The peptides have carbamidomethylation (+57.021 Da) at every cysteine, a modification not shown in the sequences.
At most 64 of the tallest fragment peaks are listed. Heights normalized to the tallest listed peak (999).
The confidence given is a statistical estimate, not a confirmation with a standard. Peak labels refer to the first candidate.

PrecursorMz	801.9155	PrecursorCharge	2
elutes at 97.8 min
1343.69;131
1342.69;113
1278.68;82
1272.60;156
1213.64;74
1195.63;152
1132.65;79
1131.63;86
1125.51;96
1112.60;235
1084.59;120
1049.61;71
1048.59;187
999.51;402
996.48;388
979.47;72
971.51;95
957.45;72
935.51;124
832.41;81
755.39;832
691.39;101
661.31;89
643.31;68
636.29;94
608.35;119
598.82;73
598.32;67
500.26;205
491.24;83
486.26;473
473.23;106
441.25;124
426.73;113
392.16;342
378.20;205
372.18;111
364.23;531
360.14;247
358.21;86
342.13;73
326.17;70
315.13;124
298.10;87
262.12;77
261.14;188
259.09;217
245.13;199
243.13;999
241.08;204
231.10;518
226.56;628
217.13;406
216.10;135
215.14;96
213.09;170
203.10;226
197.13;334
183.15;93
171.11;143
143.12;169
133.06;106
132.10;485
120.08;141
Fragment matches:
- y1, 132.10
- y2, 261.14
- y4, 491.24
- b3, 364.23
- b5, 608.35
- b6, 755.39
- b6++, 378.20
- b7++, 426.73
- b8, 999.51
- b8++, 500.26
- b9, 1112.60
- b10, 1213.64
- b11, 1342.69
- y2-H2O, 243.13
- y3-H2O, 372.18
- y4-H2O, 473.23
- b6-CH4SO, 691.39
- b8-CH4SO, 935.51
- b9-CH4SO, 1048.59
- b10-H2O, 1195.63
- b10-H2O++, 598.32
- a8, 971.51
- a9, 1084.59
- internal LT-H2O, 197.13
- internal TE-CO, 203.10
- internal TE-H2O, 213.09
- internal LT, 215.14
- internal PF-CO, 217.13
- internal TE, 231.10
- internal EE-H2O, 241.08
- internal PF, 245.13
- internal EE, 259.09
- internal TEE-H2O, 342.13
- internal PFL, 358.21
- internal TEE, 360.14
- internal PFM(ox), 392.16
- internal PFM(ox)PF, 636.29
- immonium F, 120.08
- b10-H2O++ isotope, 598.82
- b11 isotope, 1343.69
Peptide candidates:
  LLHPFM(ox)PFLTEEL [very high, 99%]
Precursor error: +0.1 ppm | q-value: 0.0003 | Protein: Valine--tRNA ligase (valS, A0ABX5QU96) | Location: 675-687 | Organism: Fervidobacterium changbaicum | Measured neutral mass: 1601.816 Da | Order not fixed by the main ion series: L1-H3, P4-F5

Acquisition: The origin of the sample is Fervidobacterium changbaicum. Sample conditions: strain: CBS-1; genome: CP026721. Proteins were digested with trypsin. Instrument used: Orbitrap Exploris 480.